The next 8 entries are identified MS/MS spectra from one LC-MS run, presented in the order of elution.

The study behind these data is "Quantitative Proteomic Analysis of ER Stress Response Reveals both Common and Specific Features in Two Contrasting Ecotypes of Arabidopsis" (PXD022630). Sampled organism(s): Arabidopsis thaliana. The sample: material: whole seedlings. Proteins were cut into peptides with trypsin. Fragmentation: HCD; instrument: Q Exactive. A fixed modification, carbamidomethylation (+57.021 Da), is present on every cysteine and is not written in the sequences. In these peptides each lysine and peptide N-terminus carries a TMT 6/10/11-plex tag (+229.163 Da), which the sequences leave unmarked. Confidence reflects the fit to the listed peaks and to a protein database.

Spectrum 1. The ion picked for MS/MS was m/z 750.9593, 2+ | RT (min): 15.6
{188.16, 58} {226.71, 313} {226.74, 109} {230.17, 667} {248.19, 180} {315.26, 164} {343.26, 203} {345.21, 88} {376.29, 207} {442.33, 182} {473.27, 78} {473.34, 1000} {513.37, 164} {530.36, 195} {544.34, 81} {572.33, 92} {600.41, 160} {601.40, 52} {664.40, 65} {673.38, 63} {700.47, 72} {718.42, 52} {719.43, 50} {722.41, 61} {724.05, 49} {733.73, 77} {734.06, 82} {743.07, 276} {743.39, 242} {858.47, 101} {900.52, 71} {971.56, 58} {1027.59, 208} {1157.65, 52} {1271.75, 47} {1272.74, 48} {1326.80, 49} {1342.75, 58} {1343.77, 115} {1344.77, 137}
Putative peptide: DAGVTQGLGPK
Match probability: 99%
Ions assigned: 376.29 [y1] | 473.34 [y2] | 530.36 [y3] | 700.47 [y5] | 345.21 [b1] | 473.27 [b3] | 673.38 [b5] | 858.47 [b7] | 971.56 [b8] | 230.17 [cleaved tag]
Apparently also in the isolation window: IVASPNTDPK, 2+, precursor 750.46. Ions: 442.33 [b2] | 513.37 [b3] | 600.41 [b4] | 900.52 [y6] | 1027.59 [b8] | 1157.65 [y9]

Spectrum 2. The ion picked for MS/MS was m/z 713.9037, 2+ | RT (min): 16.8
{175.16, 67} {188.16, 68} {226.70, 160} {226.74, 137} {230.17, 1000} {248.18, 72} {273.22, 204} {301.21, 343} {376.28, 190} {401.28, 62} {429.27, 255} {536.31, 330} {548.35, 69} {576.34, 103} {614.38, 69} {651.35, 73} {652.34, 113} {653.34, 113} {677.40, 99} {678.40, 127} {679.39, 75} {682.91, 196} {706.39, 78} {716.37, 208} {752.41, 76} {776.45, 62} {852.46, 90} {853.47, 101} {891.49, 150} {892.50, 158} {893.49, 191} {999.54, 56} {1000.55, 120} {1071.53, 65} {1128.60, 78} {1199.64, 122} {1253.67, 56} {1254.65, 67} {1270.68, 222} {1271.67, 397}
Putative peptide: AQFTVDCK
Match probability: 99%
Ions assigned: 376.28 [y1] | 536.31 [y2] | 651.35 [y3] | 301.21 [b1] | 429.27 [b2] | 576.34 [b3] | 677.40 [b4] | 776.45 [b5] | 891.49 [b6] | 273.22 [a1] | 401.28 [a2] | 548.35 [a3] | 230.17 [cleaved tag] | 892.50 [b6 iso1]

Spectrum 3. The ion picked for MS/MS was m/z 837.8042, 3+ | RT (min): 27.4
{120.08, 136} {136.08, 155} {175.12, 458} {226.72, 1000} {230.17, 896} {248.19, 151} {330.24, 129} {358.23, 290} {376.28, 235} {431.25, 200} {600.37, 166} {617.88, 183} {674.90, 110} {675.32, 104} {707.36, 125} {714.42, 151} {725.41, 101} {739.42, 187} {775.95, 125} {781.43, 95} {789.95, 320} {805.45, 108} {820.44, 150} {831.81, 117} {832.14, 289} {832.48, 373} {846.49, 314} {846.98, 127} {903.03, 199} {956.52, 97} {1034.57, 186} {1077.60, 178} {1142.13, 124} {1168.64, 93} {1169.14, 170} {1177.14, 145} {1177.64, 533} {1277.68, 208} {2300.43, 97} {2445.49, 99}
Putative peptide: QLENYKNETILFEQQR
Match probability: 99%
Ions assigned: 175.12 [y1] | 431.25 [y3] | 707.36 [y5] | 820.44 [y6] | 1034.57 [y8] | 1277.68 [y10] | 956.52 [y13(2+)] | 1077.60 [y15(2+)] | 358.23 [b1] | 600.37 [b3] | 714.42 [b4] | 617.88 [b6(2+)] | 674.90 [b7(2+)] | 739.42 [b8(2+)] | 789.95 [b9(2+)] | 846.49 [b10(2+)] | 903.03 [b11(2+)] | 1169.14 [b15(2+)] | 781.43 [b9-NH3(2+)] | 330.24 [a1] | 831.81 [p-H2O(3+)] | 832.14 [p-NH3(3+)] | 120.08 [F immonium] | 136.08 [Y immonium] | 230.17 [cleaved tag] | 832.48 [p-NH3(3+) iso1] | 846.98 [b10(2+) iso1]

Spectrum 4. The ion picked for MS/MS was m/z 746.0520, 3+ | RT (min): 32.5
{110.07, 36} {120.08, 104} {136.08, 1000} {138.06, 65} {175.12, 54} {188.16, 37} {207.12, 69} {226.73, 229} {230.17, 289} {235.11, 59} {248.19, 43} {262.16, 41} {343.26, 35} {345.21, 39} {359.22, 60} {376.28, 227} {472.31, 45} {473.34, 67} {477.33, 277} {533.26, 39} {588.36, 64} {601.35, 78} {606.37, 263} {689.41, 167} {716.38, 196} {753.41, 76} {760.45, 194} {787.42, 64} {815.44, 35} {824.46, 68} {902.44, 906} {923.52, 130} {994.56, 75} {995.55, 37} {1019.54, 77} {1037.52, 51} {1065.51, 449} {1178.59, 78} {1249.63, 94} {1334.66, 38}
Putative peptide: ELEDADYLAYAM(ox)ETK
Match probability: 99%
Ions assigned: 376.28 [y1] | 477.33 [y2] | 606.37 [y3] | 753.41 [y4] | 824.46 [y5] | 359.22 [b1] | 472.31 [b2] | 601.35 [b3] | 716.38 [b4] | 787.42 [b5] | 902.44 [b6] | 1065.51 [b7] | 1178.59 [b8] | 1249.63 [b9] | 588.36 [y3-H2O] | 689.41 [y4-CH4SO] | 760.45 [y5-CH4SO] | 923.52 [y6-CH4SO] | 994.56 [y7-CH4SO] | 1037.52 [a7] | 207.12 [internal-AY-CO] | 235.11 [internal-AY] | 136.08 [Y immonium] | 230.17 [cleaved tag] | 995.55 [y7-CH4SO iso1]

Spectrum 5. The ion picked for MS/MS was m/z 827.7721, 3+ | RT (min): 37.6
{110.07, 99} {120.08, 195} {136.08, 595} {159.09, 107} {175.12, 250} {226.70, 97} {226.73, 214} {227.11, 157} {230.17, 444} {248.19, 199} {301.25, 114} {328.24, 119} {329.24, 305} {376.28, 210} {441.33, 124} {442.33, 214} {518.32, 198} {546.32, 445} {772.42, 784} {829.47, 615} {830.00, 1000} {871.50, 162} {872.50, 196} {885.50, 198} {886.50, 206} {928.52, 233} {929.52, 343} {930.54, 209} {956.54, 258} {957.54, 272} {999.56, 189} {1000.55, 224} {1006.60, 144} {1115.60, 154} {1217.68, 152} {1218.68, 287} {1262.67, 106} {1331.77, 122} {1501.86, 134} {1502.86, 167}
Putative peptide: SAGTPEIAYTFDAGPNAVMIAR
Match probability: 90%
Ions assigned: 175.12 [y1] | 871.50 [y8] | 928.52 [y9] | 999.56 [y10] | 546.32 [b4] | 772.42 [b6] | 885.50 [b7] | 956.54 [b8] | 518.32 [a4] | 120.08 [F immonium] | 136.08 [Y immonium] | 230.17 [cleaved tag] | 886.50 [b7 iso1] | 957.54 [b8 iso1] | 1000.55 [y10 iso1]

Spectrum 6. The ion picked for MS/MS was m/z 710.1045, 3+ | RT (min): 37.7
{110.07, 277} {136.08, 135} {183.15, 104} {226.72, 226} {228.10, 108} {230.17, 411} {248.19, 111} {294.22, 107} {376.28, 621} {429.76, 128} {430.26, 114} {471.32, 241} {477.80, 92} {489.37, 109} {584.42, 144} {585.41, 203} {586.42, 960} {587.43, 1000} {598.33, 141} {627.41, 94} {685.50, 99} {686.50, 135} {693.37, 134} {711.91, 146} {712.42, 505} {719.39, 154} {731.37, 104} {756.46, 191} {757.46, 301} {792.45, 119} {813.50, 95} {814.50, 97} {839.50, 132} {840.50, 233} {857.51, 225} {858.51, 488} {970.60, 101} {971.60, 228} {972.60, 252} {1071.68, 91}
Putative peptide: GAIIGDTIVSGTEVPIK
Match probability: 99%
Ions assigned: 376.28 [y1] | 489.37 [y2] | 586.42 [y3] | 685.50 [y4] | 972.60 [y7] | 471.32 [b3] | 584.42 [b4] | 756.46 [b6] | 857.51 [b7] | 970.60 [b8] | 477.80 [y7-H2O(2+)] | 839.50 [b7-H2O] | 230.17 [cleaved tag]

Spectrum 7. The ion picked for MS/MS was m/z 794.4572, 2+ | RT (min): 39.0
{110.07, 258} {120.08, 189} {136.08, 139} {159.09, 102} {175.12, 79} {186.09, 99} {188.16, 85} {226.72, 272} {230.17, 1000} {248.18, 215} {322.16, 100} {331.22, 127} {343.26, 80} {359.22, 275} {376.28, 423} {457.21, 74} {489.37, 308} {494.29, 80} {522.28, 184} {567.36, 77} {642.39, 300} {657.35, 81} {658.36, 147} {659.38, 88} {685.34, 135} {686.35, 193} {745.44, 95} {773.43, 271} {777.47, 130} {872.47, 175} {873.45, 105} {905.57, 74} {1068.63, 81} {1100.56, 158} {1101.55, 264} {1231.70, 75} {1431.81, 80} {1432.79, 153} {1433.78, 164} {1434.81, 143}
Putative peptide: EYYWLDLK
Match probability: 99%
Ions assigned: 376.28 [y1] | 489.37 [y2] | 359.22 [b1] | 522.28 [b2] | 685.34 [b3] | 331.22 [a1] | 494.29 [a2] | 657.35 [a3] | 136.08 [Y immonium] | 159.09 [W immonium] | 230.17 [cleaved tag]

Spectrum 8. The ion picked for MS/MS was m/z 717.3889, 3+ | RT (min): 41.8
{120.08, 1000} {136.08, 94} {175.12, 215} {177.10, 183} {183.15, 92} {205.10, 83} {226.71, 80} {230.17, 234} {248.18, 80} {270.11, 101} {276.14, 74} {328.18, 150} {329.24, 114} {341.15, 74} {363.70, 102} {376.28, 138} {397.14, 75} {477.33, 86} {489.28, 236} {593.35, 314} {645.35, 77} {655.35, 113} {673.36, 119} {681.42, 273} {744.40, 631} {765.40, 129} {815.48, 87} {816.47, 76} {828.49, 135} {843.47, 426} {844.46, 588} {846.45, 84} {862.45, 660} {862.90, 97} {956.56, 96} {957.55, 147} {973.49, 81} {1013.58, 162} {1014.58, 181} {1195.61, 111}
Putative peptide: VCPSAVLGFQPGDAFTVR
Match probability: 99%
Ions assigned: 175.12 [y1] | 593.35 [y5] | 765.40 [y7] | 862.45 [y8] | 329.24 [b1] | 489.28 [b2] | 673.36 [b4] | 744.40 [b5] | 843.47 [b6] | 956.56 [b7] | 1013.58 [b8] | 973.49 [y9-NH3] | 645.35 [y12-H2O(2+)] | 655.35 [b4-H2O] | 815.48 [a6] | 177.10 [internal-GF-CO] | 205.10 [internal-GF] | 270.11 [internal-PGD] | 276.14 [internal-FQ] | 341.15 [internal-PGDA] | 120.08 [F immonium] | 230.17 [cleaved tag] | 816.47 [a6 iso1] | 1014.58 [b8 iso1]